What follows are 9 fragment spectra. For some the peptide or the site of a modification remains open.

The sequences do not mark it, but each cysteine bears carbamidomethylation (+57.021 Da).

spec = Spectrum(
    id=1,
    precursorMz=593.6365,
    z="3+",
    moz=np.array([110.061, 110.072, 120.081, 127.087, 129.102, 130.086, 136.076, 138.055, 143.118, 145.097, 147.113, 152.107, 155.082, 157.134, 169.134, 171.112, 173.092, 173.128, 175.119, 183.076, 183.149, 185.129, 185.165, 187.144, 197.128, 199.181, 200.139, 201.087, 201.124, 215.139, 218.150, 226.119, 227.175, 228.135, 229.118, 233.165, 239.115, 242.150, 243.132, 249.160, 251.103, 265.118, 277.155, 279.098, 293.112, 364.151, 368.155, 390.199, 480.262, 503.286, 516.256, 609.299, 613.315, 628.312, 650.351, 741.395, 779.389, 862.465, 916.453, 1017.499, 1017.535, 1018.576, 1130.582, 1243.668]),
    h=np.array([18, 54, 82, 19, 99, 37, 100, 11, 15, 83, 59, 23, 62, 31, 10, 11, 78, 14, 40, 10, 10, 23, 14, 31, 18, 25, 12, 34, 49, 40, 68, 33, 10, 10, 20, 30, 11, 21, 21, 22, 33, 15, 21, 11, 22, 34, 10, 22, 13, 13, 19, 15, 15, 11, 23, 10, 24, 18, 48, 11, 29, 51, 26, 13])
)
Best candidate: none found

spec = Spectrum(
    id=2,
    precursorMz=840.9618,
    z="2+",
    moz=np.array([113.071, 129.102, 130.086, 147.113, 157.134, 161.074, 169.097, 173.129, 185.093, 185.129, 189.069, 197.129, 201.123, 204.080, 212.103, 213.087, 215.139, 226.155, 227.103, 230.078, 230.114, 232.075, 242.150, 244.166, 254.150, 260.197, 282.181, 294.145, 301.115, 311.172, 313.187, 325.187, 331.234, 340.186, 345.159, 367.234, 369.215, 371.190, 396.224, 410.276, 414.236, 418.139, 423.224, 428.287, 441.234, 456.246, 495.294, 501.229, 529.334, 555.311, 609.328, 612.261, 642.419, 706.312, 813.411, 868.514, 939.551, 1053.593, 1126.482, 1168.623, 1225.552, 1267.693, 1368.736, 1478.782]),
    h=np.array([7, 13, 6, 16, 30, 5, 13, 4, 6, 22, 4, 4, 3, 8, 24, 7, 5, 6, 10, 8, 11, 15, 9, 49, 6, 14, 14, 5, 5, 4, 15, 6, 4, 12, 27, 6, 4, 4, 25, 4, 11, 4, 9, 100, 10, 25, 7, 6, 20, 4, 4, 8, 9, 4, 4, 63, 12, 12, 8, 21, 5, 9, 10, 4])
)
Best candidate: unidentified

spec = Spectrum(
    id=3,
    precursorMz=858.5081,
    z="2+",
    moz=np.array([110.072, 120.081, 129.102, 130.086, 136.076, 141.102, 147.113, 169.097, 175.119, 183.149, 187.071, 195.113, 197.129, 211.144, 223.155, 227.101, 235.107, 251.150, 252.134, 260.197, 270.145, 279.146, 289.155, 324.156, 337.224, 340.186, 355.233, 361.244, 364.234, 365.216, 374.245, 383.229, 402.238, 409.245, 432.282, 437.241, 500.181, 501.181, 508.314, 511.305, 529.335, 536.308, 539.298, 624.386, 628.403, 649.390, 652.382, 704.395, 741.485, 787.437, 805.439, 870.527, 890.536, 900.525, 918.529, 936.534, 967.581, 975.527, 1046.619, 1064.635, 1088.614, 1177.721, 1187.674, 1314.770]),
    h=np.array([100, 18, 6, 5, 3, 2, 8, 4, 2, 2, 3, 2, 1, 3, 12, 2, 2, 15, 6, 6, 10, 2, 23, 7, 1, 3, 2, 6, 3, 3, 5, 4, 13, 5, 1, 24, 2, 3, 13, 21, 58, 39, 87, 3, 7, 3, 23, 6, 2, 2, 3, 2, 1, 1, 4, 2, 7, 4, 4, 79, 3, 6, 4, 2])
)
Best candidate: not identified

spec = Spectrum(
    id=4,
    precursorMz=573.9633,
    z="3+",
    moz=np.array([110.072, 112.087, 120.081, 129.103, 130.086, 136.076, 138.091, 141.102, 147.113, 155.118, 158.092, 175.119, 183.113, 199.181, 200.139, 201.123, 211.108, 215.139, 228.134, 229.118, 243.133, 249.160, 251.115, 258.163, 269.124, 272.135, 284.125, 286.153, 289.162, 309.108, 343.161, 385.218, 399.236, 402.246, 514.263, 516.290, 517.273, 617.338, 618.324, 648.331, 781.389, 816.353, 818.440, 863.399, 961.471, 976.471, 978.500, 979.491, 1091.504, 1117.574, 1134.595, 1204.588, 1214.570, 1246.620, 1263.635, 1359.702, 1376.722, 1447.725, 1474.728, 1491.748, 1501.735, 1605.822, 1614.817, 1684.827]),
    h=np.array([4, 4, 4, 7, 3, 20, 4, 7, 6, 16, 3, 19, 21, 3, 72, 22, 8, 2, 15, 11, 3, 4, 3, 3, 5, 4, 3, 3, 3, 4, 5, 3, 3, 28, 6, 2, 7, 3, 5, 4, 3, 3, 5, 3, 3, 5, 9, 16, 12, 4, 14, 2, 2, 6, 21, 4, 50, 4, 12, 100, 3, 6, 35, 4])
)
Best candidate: unidentified

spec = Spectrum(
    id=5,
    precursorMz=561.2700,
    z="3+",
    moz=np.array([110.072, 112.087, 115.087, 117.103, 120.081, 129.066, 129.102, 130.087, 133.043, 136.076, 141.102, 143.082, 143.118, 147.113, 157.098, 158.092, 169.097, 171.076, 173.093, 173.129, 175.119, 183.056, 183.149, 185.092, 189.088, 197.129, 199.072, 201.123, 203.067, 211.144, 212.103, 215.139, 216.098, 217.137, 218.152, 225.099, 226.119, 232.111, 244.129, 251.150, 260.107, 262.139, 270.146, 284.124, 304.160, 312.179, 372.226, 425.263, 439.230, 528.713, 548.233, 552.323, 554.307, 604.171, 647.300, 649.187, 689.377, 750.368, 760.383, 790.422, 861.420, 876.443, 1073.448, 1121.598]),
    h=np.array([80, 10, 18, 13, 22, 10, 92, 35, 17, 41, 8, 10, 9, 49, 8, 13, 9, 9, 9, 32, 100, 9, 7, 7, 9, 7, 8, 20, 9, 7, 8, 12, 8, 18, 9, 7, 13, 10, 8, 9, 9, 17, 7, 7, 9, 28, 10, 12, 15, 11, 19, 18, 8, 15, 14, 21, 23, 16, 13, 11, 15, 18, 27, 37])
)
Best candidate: no confident match

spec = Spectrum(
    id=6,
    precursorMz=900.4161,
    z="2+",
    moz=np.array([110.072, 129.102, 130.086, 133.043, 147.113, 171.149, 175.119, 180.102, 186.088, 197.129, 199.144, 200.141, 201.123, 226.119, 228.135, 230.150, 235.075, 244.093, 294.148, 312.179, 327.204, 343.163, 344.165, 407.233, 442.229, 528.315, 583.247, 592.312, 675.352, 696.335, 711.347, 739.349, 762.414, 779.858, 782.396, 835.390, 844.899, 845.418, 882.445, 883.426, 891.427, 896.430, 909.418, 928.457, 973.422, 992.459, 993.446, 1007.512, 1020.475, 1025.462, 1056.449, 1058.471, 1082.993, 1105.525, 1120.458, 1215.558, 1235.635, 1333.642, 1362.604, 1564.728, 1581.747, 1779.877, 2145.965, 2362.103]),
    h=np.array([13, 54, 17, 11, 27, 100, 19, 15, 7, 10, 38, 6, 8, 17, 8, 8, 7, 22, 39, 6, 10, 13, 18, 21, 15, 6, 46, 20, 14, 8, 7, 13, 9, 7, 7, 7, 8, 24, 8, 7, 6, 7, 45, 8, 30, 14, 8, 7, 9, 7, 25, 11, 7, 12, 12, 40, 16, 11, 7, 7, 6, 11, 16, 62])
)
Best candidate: unassigned

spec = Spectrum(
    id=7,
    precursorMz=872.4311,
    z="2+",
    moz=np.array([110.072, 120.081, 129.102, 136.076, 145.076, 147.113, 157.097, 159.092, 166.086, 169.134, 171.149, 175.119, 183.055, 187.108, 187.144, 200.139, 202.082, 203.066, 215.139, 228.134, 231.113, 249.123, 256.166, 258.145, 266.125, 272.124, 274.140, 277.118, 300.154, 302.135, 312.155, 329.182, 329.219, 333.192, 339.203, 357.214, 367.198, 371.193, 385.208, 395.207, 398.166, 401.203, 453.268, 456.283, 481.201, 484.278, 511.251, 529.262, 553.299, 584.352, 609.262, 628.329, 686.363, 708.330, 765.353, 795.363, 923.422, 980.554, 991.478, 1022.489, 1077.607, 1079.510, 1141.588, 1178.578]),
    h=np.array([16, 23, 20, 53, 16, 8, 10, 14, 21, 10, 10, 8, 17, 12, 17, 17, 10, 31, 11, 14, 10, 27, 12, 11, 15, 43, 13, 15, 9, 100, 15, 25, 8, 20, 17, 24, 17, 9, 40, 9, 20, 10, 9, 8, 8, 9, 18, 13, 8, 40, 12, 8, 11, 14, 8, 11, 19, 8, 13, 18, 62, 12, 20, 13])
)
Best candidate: no confident match

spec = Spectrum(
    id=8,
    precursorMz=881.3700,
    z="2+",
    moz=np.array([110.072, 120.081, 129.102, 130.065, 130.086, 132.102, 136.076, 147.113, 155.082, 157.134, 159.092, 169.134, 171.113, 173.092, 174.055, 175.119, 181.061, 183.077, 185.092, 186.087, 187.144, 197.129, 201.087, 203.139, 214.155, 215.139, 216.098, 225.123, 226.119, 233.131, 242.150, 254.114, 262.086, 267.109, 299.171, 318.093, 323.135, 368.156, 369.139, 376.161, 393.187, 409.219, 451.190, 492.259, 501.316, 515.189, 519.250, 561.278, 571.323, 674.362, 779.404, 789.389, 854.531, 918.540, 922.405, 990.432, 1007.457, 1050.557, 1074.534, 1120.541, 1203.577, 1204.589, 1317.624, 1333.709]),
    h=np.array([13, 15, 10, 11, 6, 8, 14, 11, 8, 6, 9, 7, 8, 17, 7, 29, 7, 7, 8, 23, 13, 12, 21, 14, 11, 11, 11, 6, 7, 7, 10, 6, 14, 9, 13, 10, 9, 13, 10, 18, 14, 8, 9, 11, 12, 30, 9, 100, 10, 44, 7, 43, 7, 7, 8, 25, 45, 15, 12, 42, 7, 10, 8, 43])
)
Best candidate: unidentified

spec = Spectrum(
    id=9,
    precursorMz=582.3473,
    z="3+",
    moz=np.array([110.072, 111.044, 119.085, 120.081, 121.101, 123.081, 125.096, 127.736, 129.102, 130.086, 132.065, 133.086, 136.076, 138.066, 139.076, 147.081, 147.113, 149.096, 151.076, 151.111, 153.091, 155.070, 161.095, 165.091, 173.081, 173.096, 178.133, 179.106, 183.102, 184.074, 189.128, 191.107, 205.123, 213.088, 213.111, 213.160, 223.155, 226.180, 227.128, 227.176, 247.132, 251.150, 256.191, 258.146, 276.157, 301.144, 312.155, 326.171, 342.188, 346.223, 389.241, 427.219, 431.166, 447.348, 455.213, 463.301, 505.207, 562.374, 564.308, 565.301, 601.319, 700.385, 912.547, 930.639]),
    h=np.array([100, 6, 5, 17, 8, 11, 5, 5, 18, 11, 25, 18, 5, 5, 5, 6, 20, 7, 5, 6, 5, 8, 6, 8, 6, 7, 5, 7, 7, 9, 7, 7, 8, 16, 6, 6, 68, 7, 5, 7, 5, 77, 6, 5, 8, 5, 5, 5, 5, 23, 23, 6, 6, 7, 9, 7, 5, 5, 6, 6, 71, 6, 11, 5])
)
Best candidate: no reliable match

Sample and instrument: Organisms in this study: Spodoptera frugiperda and Trichoplusia ni. Proteins were digested with trypsin. Peaks come from MaxQuant's processed lists, in which most multiply charged fragments are given as 1+.